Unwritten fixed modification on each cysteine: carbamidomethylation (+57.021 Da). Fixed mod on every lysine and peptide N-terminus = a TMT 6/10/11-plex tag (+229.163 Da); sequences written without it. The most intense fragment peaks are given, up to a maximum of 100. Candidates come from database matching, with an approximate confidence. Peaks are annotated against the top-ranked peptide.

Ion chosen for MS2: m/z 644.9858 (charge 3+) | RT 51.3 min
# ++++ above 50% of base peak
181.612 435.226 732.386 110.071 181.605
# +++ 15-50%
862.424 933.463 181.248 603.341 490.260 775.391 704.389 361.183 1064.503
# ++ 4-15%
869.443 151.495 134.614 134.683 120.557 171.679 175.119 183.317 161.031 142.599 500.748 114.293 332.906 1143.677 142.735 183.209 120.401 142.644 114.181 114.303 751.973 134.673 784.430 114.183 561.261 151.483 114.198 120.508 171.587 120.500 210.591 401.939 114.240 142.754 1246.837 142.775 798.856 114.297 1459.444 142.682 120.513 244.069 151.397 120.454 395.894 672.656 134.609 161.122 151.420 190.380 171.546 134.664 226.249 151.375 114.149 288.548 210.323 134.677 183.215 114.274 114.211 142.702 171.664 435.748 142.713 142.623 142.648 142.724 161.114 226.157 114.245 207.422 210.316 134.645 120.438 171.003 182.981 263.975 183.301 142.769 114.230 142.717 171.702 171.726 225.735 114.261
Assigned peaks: 175.119 = y1, 361.183 = y3, 561.261 = y5, 775.391 = y7, 862.424 = y8, 933.463 = y9, 1064.503 = y10, 490.260 = b2, 603.341 = b3, 732.386 = b4, 869.443 = b5, 435.226 = b5(2+), 500.748 = b6(2+), 704.389 = a4, 110.071 = imm. H
Sequences that fit:
#1 EMLEHMASTLAQ(deam)GER	98%
Mods: deamidation on Q12 | Calculated mass: 1931.9284 Da | Mass error: +3.7 ppm | Share of listed intensity explained: 35% | Taxon: Escherichia coli | Neutral mass: 1931.936 Da | Residues whose order the peaks leave open: E1-M2, T9-L10, A11-Q12, G13-E14

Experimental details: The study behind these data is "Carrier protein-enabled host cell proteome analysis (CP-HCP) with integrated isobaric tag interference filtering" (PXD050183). Sampled organism(s): Escherichia coli. Digestion enzyme: trypsin. How were the spectra acquired? On Orbitrap Fusion, using HCD.